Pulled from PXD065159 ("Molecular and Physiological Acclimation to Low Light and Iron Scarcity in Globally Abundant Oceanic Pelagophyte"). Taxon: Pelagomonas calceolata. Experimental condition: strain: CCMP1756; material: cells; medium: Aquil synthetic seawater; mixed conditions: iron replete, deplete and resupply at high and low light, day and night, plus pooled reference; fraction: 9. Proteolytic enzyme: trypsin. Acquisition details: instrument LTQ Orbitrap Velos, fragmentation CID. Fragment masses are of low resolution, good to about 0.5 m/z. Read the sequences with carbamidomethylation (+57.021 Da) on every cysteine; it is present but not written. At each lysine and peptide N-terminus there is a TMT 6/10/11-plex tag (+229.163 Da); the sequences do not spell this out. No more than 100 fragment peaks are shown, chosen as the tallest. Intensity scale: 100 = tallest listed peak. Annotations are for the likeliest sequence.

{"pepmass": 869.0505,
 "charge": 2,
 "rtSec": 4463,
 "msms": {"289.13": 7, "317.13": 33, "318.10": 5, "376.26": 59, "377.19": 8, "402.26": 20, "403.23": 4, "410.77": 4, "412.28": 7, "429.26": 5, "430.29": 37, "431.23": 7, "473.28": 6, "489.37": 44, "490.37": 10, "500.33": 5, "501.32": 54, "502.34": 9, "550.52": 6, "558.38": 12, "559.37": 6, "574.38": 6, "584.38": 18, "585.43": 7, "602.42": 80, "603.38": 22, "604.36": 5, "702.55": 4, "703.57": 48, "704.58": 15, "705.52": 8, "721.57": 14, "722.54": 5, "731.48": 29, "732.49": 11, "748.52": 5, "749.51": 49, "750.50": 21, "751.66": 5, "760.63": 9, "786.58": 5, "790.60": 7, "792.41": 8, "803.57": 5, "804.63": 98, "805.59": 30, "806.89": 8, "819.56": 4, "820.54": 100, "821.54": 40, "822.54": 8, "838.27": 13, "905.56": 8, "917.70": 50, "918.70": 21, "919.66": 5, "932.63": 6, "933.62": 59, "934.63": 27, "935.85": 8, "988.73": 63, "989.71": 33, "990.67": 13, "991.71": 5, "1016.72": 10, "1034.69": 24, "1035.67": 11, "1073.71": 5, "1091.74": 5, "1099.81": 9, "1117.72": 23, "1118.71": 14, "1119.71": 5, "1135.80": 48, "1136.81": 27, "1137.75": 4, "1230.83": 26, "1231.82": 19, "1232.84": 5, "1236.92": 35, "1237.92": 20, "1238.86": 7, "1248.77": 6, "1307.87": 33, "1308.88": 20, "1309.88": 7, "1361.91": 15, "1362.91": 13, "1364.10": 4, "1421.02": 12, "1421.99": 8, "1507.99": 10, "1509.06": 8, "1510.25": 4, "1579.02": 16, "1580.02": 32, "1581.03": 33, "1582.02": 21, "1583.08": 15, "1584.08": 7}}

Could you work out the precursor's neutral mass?
1736.086 Da, where the mass equals 2 times (m/z − 1.00728).

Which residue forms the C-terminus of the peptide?
Lysine (K).

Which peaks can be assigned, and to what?
376.26 y1 +K
489.37 y2 +L
703.57 y4 +TL
804.63 y5 +T
917.70 y6 +I
988.73 y7 +A
1135.80 y8 +F
1236.92 y9 +T
1307.87 y10 +A
1421.02 y11 +I
317.13 b1 +S
430.29 b2 +I
501.32 b3 +A
749.51 b5 +TF
820.54 b6 +A
933.62 b7 +I
1034.69 b8 +T
1248.77 b10 +TL
1361.91 b11 +L
786.58 y5-H2O
412.28 b2-H2O
584.38 b4-H2O
731.48 b5-H2O
1016.72 b8-H2O
1117.72 b9-H2O
1230.83 b10-H2O
402.26 a2
574.38 a4
721.57 a5
602.42 b4 or y3
377.19 y1 isotope
431.23 b2 isotope
490.37 y2 isotope
502.34 b3 isotope
704.58 y4 isotope
732.49 b5-H2O isotope
750.50 b5 isotope
805.59 y5 isotope
821.54 b6 isotope
918.70 y6 isotope
934.63 b7 isotope
989.71 y7 isotope
1035.67 b8 isotope
1118.71 b9-H2O isotope
1136.81 y8 isotope
1231.82 b10-H2O isotope
1237.92 y9 isotope
1308.88 y10 isotope
1362.91 b11 isotope
1421.99 y11 isotope

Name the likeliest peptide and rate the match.
SIATFAITTLLK
Reliability: 0.99
Alternatives: -

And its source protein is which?
Coatomer subunit gamma (PECAL_3P18760, A0A8J2SPQ4), residues 371 to 382 (other genes whose proteins hold it: 6).

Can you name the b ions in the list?
b1, b2, b3, b5, b6, b7, b8, b10 and b11.

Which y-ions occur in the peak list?
y1, y2, y4, y5, y6, y7, y8, y9, y10 and y11.

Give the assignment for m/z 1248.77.
The peak at m/z 1248.77 is the ion b10, which here means the first 10 residues (SIATFAITTL), charge 1+.